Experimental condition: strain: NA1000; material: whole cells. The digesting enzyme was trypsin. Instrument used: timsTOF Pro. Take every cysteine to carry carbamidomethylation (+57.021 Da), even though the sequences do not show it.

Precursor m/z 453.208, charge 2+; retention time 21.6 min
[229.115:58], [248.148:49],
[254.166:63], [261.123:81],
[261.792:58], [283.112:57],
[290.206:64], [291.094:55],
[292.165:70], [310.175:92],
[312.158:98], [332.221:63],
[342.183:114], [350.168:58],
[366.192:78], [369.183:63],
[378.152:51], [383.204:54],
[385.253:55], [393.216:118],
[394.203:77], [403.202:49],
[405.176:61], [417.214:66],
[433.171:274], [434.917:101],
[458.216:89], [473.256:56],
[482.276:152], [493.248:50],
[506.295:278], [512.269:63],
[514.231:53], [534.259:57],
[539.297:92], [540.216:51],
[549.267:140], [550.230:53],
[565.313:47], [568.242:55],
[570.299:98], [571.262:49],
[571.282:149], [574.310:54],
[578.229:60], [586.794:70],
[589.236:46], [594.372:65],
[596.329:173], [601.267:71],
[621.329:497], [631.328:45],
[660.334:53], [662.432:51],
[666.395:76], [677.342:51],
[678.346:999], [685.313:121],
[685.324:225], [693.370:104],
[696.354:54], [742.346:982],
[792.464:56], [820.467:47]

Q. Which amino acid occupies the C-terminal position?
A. K, lysine.

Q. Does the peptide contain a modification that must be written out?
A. Yes. To report: oxidation on M5.

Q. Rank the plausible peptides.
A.
#1 YGDLM[Oxidation]YK - 0.98

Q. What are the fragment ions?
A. 292.165 y2-H2O; 310.175 y2; 393.216 y3-CH4SO; 506.295 y4-CH4SO; 570.299 y4; 578.229 b5-H2O; 621.329 y5-CH4SO; 678.346 y6-CH4SO; 685.324 y5; 742.346 y6

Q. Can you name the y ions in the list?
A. y2, y4, y5 and y6.